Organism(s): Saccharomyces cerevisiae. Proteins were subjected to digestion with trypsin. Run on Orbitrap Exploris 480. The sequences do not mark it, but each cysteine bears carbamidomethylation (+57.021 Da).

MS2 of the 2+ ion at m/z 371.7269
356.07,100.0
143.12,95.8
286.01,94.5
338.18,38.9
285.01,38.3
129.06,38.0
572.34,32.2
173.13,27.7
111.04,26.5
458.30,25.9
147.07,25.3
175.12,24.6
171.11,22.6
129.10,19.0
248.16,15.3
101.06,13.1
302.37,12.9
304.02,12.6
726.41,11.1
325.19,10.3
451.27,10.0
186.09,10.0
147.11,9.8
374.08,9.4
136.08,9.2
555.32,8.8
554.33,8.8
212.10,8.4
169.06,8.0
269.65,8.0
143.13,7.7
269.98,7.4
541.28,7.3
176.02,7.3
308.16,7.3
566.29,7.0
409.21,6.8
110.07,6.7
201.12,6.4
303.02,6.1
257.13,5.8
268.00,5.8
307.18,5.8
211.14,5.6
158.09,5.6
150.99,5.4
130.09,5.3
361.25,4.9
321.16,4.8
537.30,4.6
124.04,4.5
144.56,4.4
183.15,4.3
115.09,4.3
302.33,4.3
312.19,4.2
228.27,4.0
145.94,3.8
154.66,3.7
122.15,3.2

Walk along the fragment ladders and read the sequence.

The precursor is at m/z 371.7269, its charge is 2+, and its neutral mass is 741.439 Da.

Take water plus a proton (19.018) as the start and read the y series from the C-terminus:
y1 147.11: +128.09 = K
y2 248.16: +101.05 = T
y3 361.25: +113.09 = L/I
y4 458.30: +97.05 = P
y5 572.34: +114.04 = N
What is left from the last y ion to MH+: 170.11 = tentatively A + V, or G + L/I, order unknown

Result: [170.11 Da]NPLTK, incomplete where a mass is shown. L = Leu or Ile.

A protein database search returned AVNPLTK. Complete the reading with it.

The gap of 170.11 is AV, calculated 170.106.
The whole peptide comes to 741.438 Da, against 741.439 measured.

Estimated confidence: almost certain
Assignments:
m/z 129.10: y1-H2O
m/z 130.09: y1-NH3
m/z 143.12: a2
m/z 147.11: y1
m/z 171.11: b2
m/z 248.16: y2
m/z 312.19: int PLT
m/z 325.19: int NPL
m/z 361.25: y3
m/z 458.30: y4
m/z 554.33: y5-H2O
m/z 555.32: y5-NH3
m/z 572.34: y5